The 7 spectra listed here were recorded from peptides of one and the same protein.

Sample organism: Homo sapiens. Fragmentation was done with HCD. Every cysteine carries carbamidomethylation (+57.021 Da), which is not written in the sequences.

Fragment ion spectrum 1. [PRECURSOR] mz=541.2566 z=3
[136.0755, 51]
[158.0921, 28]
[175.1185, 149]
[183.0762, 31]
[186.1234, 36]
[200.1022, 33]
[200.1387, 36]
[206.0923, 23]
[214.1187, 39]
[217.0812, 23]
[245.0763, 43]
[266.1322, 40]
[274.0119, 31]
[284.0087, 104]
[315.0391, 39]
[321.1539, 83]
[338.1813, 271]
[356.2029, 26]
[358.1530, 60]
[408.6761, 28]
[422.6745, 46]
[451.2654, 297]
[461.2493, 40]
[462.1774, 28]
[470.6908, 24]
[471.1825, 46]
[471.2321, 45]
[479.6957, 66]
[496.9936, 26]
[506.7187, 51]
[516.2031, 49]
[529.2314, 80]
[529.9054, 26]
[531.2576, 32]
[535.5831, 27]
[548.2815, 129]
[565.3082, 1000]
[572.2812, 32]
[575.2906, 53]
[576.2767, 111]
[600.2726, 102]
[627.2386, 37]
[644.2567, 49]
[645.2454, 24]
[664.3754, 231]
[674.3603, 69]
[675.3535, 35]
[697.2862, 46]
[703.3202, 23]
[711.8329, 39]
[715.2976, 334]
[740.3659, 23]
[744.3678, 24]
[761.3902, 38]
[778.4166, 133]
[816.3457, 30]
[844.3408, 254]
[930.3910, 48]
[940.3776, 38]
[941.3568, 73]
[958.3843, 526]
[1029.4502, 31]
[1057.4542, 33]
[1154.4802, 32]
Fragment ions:
175.12	y1+ +R
338.18	y2+ +Y
451.27	y3+ +I
565.31	y4+ +N
664.38	y5+ +V
778.42	y6+ +N
711.83	y11++
200.10	b2+ +AQ
356.20	b3+ +R
471.23	b4+ +D
600.27	b5+ +E
715.30	b6+ +D
358.15	b6++
844.34	b7+ +E
422.67	b7++
958.38	b8+ +N
479.70	b8++
1057.45	b9+ +V
529.23	b9++
158.09	y1-NH3+
321.15	y2-NH3+
548.28	y4-NH3+
761.39	y6-NH3+
703.32	y11-NH3++
183.08	b2-NH3+
697.29	b6-H2O+
940.38	b8-H2O+
941.36	b8-NH3+
470.69	b8-H2O++
471.18	b8-NH3++
572.28	a5+
816.35	a7+
930.39	a8+
535.58	precursor-NH3+++
186.12	int. NV-CO
214.12	int. NV
217.08	int. DE-CO
245.08	int. DE
516.20	int. RDED
136.08	Y immonium
Ranked matches:
  AQRDEDENVNIYR - high

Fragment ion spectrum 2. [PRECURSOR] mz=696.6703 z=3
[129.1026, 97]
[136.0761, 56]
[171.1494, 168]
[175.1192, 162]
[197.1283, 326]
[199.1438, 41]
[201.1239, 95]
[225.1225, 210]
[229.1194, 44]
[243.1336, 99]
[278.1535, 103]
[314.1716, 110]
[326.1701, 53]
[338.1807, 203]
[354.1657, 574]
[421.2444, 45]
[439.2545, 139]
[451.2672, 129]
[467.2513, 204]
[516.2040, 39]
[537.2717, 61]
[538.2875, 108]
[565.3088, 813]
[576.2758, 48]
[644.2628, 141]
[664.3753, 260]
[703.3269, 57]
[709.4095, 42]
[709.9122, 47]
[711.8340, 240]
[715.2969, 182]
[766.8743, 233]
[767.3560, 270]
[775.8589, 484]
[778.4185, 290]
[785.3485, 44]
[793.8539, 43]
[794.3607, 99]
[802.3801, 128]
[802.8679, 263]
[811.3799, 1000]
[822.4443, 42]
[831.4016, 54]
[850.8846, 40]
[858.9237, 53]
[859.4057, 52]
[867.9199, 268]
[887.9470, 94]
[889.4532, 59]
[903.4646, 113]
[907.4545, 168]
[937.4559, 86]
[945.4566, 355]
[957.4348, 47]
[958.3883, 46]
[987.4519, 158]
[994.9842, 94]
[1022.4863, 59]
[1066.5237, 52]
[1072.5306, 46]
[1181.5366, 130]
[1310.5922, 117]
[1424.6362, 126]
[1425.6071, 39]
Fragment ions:
175.12	y1+ +R
338.18	y2+ +Y
451.27	y3+ +I
565.31	y4+ +N
664.38	y5+ +V
778.42	y6+ +N
907.45	y7+ +E
1022.49	y8+ +D
576.28	y9++ +E
711.83	y11++ +RD
775.86	y12++ +Q
811.38	y13++ +A
867.92	y14++ +L
225.12	b2+ +[Gln->pyro-Glu]-QL
354.17	b3+ +E
467.25	b4+ +L
538.29	b5+ +A
822.44	b7+ +QR
937.46	b8+ +D
1066.52	b9+ +E
1181.54	b10+ +D
1310.59	b11+ +E
1424.64	b12+ +N
957.43	b16++
889.45	y7-H2O+
703.33	y11-NH3++
767.36	y12-NH3++
802.38	y13-H2O++
802.87	y13-NH3++
858.92	y14-H2O++
859.41	y14-NH3++
197.13	a2+
326.17	a3+
439.25	a4+
243.13	int. LE
314.17	int. ELA
516.20	int. RDED
136.08	Y immonium
Ranked matches:
  [Gln->pyro-Glu]-QLELAQRDEDENVNIYR - high

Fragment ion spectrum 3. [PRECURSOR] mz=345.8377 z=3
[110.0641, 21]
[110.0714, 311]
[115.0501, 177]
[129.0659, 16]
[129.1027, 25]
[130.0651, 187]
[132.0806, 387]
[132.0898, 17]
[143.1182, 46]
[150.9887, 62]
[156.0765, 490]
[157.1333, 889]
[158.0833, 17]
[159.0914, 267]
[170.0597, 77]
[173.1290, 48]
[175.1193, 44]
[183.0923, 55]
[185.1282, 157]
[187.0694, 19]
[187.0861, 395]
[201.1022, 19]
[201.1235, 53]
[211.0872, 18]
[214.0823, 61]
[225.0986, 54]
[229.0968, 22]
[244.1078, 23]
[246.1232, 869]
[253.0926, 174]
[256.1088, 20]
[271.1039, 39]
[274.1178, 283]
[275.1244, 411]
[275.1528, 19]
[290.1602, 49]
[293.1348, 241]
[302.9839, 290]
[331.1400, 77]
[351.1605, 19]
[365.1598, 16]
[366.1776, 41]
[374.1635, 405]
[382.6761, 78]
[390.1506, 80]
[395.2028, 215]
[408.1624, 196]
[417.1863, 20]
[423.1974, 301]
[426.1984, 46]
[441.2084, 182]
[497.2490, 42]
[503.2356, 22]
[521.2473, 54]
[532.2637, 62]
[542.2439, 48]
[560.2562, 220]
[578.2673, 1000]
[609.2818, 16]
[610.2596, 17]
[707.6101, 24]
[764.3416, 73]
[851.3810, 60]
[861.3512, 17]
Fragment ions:
156.08	y1+ +H
293.13	y2+ +H
408.16	y3+ +D
521.25	y4+ +I
578.27	y5+ +G
764.34	y6+ +W
382.68	y6++
851.38	y7+ +S
426.20	y7++
185.13	b2+ +AL
275.12	y2-H2O+
390.15	y3-H2O+
503.24	y4-H2O+
560.26	y5-H2O+
417.19	y7-H2O++
497.25	b5-H2O+
157.13	a2+
173.13	int. LS-CO
201.12	int. LS
225.10	int. DH-CO
244.11	int. WG
246.12	int. SW-CO
253.09	int. DH
256.11	int. SW-H2O
274.12	int. SW
331.14	int. SWG
366.18	int. IDH
423.20	int. GIDH
110.07	H immonium
159.09	W immonium
Ranked matches:
  ALSWGIDHH - high

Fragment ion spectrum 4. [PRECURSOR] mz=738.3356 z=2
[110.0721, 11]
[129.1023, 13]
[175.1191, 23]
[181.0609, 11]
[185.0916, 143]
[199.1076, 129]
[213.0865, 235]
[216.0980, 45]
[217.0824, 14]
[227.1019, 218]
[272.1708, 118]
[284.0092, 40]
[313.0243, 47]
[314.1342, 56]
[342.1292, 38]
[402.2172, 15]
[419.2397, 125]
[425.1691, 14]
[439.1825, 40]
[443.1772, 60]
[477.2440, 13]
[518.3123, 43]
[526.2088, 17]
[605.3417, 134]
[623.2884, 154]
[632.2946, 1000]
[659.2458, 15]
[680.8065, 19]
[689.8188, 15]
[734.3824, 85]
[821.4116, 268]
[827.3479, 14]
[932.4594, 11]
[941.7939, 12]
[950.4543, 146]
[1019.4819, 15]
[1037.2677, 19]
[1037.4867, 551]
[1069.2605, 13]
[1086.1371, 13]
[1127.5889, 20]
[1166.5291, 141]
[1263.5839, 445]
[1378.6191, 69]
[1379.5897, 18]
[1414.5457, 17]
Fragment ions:
175.12	y1+ +R
272.17	y2+ +P
419.24	y3+ +F
518.31	y4+ +V
605.34	y5+ +S
734.38	y6+ +E
821.41	y7+ +S
950.45	y8+ +E
1037.49	y9+ +S
1166.53	y10+ +E
1263.58	y11+ +P
632.29	y11++
1378.62	y12+ +D
689.82	y12++
213.09	b2+ +PD
439.18	b4+ +PE
526.21	b5+ +S
402.22	y3-NH3+
1019.48	y9-H2O+
623.29	y11-H2O++
680.81	y12-H2O++
185.09	a2+
199.11	int. PE-CO
217.08	int. ES
227.10	int. PE
314.13	int. PES
342.13	int. DPE
443.18	int. PESE
Ranked matches:
  PDPESESESVFPR - high

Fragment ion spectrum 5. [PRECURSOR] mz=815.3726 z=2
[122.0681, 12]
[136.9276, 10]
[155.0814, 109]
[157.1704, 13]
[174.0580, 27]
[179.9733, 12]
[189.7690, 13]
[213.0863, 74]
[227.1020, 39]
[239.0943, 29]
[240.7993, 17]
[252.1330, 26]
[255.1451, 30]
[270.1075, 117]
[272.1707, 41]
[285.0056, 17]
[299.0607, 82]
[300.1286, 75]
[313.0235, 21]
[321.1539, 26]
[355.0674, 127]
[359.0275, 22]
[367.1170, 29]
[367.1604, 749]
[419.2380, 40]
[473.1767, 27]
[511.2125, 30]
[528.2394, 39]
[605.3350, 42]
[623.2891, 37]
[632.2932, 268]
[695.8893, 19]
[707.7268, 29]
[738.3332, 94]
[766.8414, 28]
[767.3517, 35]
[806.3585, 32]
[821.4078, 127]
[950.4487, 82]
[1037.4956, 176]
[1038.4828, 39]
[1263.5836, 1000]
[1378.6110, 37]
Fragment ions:
272.17	y2+ +PR
419.24	y3+ +F
605.34	y5+ +SV
821.41	y7+ +SE
950.45	y8+ +E
1037.50	y9+ +S
1263.58	y11+ +PE
632.29	y11++
1378.61	y12+ +D
738.33	y13++ +P
766.84	y14++ +G
155.08	b2+ +PG
252.13	b3+ +P
367.16	b4+ +D
255.15	y2-NH3+
623.29	y11-H2O++
806.36	precursor-H2O++
213.09	int. PD
227.10	int. PE
270.11	int. GPD
Ranked matches:
  PGPDPESESESVFPR - high

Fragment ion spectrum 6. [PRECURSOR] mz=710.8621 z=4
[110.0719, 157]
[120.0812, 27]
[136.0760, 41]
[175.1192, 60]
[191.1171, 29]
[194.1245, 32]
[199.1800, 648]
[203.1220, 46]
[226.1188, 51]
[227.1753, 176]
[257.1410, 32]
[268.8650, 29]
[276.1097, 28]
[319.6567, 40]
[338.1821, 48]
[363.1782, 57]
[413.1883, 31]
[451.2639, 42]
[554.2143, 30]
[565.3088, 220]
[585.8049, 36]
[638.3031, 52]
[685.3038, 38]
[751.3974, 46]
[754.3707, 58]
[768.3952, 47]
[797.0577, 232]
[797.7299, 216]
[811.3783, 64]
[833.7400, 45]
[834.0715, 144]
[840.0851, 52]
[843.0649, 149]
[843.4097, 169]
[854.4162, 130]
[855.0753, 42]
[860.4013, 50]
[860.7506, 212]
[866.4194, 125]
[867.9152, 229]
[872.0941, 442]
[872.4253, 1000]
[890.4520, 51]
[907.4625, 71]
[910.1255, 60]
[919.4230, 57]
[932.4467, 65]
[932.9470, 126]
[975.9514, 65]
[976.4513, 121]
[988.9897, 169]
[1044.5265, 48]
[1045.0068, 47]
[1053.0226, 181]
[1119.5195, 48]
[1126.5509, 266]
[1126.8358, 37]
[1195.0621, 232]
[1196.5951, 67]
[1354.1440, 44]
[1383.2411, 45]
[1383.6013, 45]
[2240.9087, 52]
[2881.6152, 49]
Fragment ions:
175.12	y1+ +R
338.18	y2+ +Y
451.26	y3+ +I
565.31	y4+ +N
907.46	y7+ +ENV
811.38	y13++
867.92	y14++ +L
932.45	y15++ +E
988.99	y16++ +L
1053.02	y17++ +Q
1126.55	y18++ +F
797.06	y19+++ +H
872.09	y21+++ +PQ
227.18	b2+ +LL
199.18	a2+
226.12	int. PQ
363.18	int. PQH
638.30	int. PQHFQ
110.07	H immonium
120.08	F immonium
136.08	Y immonium
872.43	y21+++ isotope
932.95	y15++ isotope
Ranked matches:
  LLPQHFQLELAQRDEDENVNIYR - high

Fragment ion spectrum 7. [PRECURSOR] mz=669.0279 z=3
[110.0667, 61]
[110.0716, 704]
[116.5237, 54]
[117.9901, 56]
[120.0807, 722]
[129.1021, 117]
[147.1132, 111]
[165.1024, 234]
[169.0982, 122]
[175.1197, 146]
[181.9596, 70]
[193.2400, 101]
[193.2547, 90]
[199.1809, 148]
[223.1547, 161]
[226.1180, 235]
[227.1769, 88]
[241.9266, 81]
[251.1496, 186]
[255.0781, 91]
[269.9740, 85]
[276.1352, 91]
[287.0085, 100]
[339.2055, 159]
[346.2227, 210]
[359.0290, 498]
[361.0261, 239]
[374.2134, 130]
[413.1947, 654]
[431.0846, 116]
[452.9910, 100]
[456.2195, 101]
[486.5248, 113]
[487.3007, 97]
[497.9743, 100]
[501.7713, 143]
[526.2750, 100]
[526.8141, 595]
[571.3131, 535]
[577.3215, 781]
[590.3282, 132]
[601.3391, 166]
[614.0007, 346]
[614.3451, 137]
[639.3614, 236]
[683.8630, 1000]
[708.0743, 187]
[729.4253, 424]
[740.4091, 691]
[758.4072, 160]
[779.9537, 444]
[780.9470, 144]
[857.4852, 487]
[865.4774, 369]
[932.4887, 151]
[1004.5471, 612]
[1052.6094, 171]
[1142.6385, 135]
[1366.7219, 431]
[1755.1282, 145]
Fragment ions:
175.12	y1+ +R
374.21	y3+ +AQ
487.30	y4+ +L
729.43	y6+ +LE
857.49	y7+ +Q
1004.55	y8+ +F
571.31	y9++ +H
1366.72	y11+ +PQ
683.86	y11++
740.41	y12++ +L
865.48	y14++ +HL
577.32	y14+++
276.14	b2+ +FQ
413.19	b3+ +H
526.28	b4+ +L
639.36	b5+ +L
199.18	int. LL-CO
223.15	int. HL-CO
226.12	int. PQ
227.18	int. LL
251.15	int. HL
339.21	int. LPQ
110.07	H immonium
120.08	F immonium
Ranked matches:
  FQHLLPQHFQLELAQR - high

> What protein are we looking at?
EEF1A lysine methyltransferase 3 (EEF1AKMT3, Q96AZ1).

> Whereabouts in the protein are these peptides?
PGPDPESESESVFPR (4-18), PDPESESESVFPR (6-18), ALSWGIDHH (130-138), FQHLLPQHFQLELAQR (192-207), LLPQHFQLELAQRDEDENVNIYR (195-217), QLELAQRDEDENVNIYR (201-217), AQRDEDENVNIYR (205-217).

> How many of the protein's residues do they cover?
The peptides cover 50 of the 226 residues, i.e. 22%.